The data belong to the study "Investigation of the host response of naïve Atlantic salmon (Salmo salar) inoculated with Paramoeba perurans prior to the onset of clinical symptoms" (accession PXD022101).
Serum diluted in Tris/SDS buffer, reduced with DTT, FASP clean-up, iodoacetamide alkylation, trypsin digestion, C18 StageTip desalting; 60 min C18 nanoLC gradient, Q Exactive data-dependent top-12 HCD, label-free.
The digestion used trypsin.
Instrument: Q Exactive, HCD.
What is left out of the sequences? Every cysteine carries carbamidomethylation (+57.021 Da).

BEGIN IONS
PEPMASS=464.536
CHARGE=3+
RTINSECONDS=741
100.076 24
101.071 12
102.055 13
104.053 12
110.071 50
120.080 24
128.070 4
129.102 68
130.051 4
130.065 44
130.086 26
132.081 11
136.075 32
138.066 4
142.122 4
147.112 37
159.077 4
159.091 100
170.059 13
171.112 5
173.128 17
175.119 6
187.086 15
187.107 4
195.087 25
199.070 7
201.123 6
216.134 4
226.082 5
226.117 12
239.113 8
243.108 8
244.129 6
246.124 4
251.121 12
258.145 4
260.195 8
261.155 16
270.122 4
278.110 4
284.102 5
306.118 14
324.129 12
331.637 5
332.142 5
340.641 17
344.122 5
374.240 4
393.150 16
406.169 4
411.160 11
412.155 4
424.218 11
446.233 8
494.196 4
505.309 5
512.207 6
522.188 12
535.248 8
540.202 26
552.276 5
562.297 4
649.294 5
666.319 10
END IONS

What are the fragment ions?
imm. Q = 101.071 | imm. E = 102.055 | imm. H = 110.071 | y1-18 = 129.102 | y1-17 = 130.086 | imm. Y = 136.075 | y1 = 147.112 | imm. W = 159.091 | b2 = 195.087 | internal NQ = 243.108 | y2-17 = 244.129 | y2 = 261.155 | internal YN = 278.110 | b3-18 = 306.118 | b3 = 324.129 | b4-18 = 393.150 | internal NQY = 406.169 | b4 = 411.160 | b7-17(2+) = 412.155 | y3 = 424.218 | a5 = 512.207 | b5-18 = 522.188 | y4-17 = 535.248 | b5 = 540.202 | y4 = 552.276 | y5-17 = 649.294 | y5 = 666.319

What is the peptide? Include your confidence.
HGESEWNQYNK
ID confidence: 0.99
Also possible: nothing close

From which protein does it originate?
Phosphoglycerate mutase (LOC100194644, B5DGT9), residues 12 to 22; number of other genes with the same peptide: 1.

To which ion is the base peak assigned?
The signal at m/z 159.091 corresponds to imm. W, namely the immonium ion of tryptophan.

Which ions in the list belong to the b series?
b2, b3, b4 and b5.